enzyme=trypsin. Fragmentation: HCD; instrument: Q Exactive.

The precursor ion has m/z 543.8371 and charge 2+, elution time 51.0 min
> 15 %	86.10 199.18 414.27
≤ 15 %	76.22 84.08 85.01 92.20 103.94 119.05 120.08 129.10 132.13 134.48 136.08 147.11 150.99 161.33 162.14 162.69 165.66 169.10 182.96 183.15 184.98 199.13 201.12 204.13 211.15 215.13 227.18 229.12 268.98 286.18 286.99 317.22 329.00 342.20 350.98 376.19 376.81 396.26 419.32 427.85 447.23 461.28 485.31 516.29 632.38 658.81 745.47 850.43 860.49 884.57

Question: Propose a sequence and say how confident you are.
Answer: ILDLFAPIGK
Chance of being right: 0.99

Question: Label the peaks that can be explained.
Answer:
- 84.08: K-NH3 immonium
- 86.10: L/I immonium
- 120.08: F immonium
- 129.10: y1-H2O
- 147.11: y1
- 169.10: int. AP
- 183.15: int. PI-CO
- 199.18: a2
- 201.12: int. LD-CO
- 204.13: y2
- 211.15: int. PI
- 227.18: b2
- 229.12: int. LD
- 317.22: y3
- 342.20: b3
- 376.19: int. DLF
- 396.26: y4-H2O
- 414.27: y4
- 447.23: int. DLFA
- 485.31: y5
- 632.38: y6
- 745.47: y7
- 860.49: y8